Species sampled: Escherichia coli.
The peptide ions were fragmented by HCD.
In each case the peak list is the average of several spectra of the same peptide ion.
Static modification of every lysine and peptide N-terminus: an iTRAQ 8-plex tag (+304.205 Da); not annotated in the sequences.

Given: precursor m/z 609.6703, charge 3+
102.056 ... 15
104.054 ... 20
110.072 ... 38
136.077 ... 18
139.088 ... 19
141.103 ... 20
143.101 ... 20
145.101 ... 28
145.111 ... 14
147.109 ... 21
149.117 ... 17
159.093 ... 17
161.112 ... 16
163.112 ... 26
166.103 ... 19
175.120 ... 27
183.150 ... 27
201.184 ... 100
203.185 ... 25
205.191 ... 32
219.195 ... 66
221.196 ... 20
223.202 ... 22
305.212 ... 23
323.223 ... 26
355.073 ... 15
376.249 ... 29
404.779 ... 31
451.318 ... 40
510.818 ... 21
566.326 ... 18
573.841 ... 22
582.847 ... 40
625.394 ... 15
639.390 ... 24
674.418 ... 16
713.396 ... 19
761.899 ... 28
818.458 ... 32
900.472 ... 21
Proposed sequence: AVAAGMN(deam)PMDLK - 90%
Modified residues: deamidation on N7; Elemental formula: C65[13C]14H135N19[15N]2O23S2; Intensity explained: 12%; Protein: Chaperonin GroEL (groEL, P0A6F5); Taxon: Escherichia coli; Order taken from the database: V2-G5, M6-L11
Peak annotations:
| m/z | ion |
|---|---|
| 451.32 | y1 |
| 376.25 | b1 |
| 305.21 | intact tag |
| 104.05 | imm. M |
| 674.42 | b5 |